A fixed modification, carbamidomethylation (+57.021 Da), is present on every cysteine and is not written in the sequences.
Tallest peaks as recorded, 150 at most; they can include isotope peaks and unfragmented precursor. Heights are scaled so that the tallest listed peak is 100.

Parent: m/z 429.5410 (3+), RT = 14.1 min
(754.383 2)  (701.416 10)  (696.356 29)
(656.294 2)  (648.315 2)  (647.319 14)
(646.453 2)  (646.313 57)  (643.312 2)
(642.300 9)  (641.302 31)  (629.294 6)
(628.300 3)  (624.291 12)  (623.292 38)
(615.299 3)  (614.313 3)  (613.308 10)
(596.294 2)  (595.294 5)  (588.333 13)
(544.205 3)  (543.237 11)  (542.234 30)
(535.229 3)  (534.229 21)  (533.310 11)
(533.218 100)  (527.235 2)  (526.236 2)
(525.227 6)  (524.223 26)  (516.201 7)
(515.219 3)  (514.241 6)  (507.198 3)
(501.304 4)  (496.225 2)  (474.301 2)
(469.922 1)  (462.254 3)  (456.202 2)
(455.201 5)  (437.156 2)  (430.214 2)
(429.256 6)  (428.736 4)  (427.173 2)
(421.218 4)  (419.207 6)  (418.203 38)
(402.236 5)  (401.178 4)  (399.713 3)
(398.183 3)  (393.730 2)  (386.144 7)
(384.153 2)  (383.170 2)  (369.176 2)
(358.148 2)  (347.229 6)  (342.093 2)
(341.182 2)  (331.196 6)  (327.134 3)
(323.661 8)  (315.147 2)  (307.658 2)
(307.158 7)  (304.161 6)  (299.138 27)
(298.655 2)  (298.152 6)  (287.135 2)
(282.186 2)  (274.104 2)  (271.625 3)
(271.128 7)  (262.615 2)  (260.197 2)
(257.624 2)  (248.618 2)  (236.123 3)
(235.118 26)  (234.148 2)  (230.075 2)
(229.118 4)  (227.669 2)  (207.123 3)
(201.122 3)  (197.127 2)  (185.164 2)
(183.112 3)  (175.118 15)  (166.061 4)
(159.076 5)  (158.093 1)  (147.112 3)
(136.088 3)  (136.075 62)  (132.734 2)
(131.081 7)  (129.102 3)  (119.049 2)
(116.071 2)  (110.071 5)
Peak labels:
110.071,H immonium
136.075,Y immonium
158.093,y1-NH3
175.118,y1
201.122,internal LD-CO
207.123,a2
229.118,internal LD
230.075,internal DN
235.118,b2
236.123,b2 isotope
262.615,b5-H2O++
287.135,y2-NH3
304.161,y2
315.147,y5-NH3++
323.661,y5++
358.148,internal HYG
398.183,b3
401.178,y3-NH3
418.203,y3
419.207,y3 isotope
455.201,b4
456.202,b4 isotope
514.241,a5
515.219,y4-H2O
516.201,y4-NH3
524.223,b5-H2O
525.227,b5-H2O isotope
542.234,b5
543.237,b5 isotope
613.308,a6
614.313,a6 isotope
623.292,b6-H2O
624.291,b6-H2O isotope
628.300,y5-H2O
641.302,b6
642.300,b6 isotope
646.313,y5
647.319,y5 isotope
754.383,b7
Assignment: PHYGSVLDNER
P(correct): 0.99
Modifications: none | Share of listed intensity explained: 54% | Source protein: Ras GTPase-activating-like protein IQGAP1 (IQGAP1, P46940) | Taxon: Homo sapiens | Order not fixed by the main ion series: P1-H2

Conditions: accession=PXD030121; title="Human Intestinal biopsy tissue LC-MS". Sampled organism(s): Homo sapiens. The sample: material: colon biopsy tissue; clinical group: severe ulcerative colitis; treatment: none (no infliximab history). The proteins had been digested by trypsin. For these measurements the instrument was Orbitrap Exploris 480 and fragmentation was done by HCD.